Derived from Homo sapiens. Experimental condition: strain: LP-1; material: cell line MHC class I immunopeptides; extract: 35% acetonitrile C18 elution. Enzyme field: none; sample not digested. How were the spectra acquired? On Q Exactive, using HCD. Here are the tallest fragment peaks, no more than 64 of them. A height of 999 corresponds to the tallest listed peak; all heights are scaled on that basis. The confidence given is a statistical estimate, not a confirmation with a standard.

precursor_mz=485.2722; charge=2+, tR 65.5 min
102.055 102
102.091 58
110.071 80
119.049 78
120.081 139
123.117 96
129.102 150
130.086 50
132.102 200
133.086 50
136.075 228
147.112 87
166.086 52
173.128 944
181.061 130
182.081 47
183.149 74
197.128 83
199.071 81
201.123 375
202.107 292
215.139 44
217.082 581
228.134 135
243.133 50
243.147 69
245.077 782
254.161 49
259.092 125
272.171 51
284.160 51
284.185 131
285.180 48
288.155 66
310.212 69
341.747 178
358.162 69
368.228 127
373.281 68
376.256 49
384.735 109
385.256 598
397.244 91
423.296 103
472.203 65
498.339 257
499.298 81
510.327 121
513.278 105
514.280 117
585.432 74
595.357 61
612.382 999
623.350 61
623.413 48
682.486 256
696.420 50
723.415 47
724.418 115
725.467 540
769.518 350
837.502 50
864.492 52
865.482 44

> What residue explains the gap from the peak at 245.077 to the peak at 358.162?
Observed difference: 113.085. Matching residue: leucine or isoleucine (L/I). Residue mass: 113.084.

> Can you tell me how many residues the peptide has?
Its length is 8 residues.

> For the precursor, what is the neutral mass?
From (m/z − 1.00728) × 2 we get 968.530 Da.

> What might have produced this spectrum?
DEINIPRL (0.99)

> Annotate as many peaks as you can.
imm E = 102.055; y1 = 132.102; int EI-CO = 215.139; a2 = 217.082; int IN = 228.134; int EI = 243.133; b2 = 245.077; int PR = 254.161; b3 = 358.162; y3-NH3 = 368.228; y3 = 385.256; b4 = 472.203; y4 = 498.339; y5-NH3 = 595.357; y5 = 612.382; y6 = 725.467

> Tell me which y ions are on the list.
y1, y3, y4, y5 and y6.

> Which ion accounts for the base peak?
The ion y5 accounts for m/z 612.382: the last 5 residues (NIPRL), charge 1+.

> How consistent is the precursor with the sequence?
Theory gives m/z 485.2718; the error is then +0.8 ppm.

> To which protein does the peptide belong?
Fanconi anemia group D2 protein (FANCD2, Q9BXW9), residues 168 to 175.